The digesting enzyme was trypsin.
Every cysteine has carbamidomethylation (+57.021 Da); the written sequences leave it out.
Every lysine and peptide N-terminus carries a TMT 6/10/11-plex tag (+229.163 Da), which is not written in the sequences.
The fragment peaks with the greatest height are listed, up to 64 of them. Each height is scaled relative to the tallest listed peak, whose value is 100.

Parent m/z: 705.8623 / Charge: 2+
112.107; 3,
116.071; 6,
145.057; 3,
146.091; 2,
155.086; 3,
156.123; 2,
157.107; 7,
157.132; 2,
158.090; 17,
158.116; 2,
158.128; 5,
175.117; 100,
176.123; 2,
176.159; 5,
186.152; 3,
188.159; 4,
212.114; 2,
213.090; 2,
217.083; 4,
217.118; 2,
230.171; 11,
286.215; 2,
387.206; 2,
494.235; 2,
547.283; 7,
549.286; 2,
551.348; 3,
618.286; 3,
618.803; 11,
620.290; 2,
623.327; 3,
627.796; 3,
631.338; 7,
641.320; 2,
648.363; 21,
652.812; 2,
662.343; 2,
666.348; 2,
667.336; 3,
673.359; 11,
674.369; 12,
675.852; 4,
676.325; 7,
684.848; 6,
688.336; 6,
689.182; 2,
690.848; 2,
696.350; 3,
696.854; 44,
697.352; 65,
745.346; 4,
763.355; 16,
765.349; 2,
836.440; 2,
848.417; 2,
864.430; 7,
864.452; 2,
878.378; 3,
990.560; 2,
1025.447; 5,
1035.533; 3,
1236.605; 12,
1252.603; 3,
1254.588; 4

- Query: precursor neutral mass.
  1409.710 Da; that is (m/z − 1.00728) times 2.

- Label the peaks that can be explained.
  157.11 → y1-H2O
158.09 → y1-NH3
175.12 → y1
176.12 → y1 13C
217.08 → SE internal
230.17 → cleaved tag
547.28 → y5
618.80 → b9^2
631.34 → b3-NH3
648.36 → b3
676.33 → y6
696.85 → parent-H2O^2
697.35 → parent-NH3^2
745.35 → y7-H2O
763.36 → y7
836.44 → a5
864.45 → b5
878.38 → y8
1025.45 → y9
1236.61 → b9

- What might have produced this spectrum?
  RFDSELSGDR, 98%

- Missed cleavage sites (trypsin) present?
  1: after R1.

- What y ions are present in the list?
  y1, y5, y6, y7, y8 and y9.

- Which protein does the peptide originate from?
  26S protease regulatory subunit 6A (HaLaN_23723, A0A6A0A1P0, Haematococcus lacustris), residues 154 to 163; the same sequence is also encoded elsewhere (other genes: 1).

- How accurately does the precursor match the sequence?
  The computed m/z is 705.8624; the error is therefore -0.1 ppm.